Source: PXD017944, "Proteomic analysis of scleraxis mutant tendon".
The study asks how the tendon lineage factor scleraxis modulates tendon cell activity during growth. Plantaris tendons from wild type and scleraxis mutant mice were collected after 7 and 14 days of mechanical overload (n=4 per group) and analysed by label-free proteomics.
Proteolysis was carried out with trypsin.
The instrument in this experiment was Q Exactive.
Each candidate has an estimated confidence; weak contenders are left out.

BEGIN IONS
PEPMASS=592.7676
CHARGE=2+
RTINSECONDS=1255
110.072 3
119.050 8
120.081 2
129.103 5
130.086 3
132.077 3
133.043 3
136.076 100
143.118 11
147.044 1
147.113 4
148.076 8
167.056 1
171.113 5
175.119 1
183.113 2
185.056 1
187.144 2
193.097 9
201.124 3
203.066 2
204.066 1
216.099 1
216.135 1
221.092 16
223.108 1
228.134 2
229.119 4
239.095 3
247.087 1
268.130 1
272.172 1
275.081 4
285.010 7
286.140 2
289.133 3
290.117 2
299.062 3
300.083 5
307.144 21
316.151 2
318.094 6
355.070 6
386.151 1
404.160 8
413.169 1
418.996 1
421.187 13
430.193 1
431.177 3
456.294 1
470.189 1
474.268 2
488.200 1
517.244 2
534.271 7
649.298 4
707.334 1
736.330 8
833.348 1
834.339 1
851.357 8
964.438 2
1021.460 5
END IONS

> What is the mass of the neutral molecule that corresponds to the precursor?
(m/z − 1.00728) × 2 = 1183.521 Da.

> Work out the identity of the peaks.
129.103 → y1-H2O
130.086 → y1-NH3
133.043 → immonium C(cam)
136.076 → immonium Y
143.118 → internal GL-CO
147.113 → y1
171.113 → internal GL
185.056 → internal DS-H2O
193.097 → a2
201.124 → internal LD-CO
203.066 → internal DS
221.092 → b2
228.134 → internal LN
229.119 → internal LD
247.087 → internal NC(cam)-CO
275.081 → internal NC(cam)
286.140 → internal GLD
289.133 → y2-H2O
290.117 → y2-NH3
300.083 → internal DSD-H2O
307.144 → y2
316.151 → y5-H2O(2+)
318.094 → internal DSD
404.160 → y3-NH3
421.187 → y3
430.193 → internal SDLN
431.177 → internal LDSD
517.244 → y4-NH3
534.271 → y4
649.298 → y5
736.330 → y6
833.348 → y7-H2O
851.357 → y7
964.438 → y8
1021.460 → y9

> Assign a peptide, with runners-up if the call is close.
YGLDSDLNC(cam)K, near certain

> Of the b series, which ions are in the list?
b2.

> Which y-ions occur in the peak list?
y1, y2, y3, y4, y5, y6, y7, y8 and y9.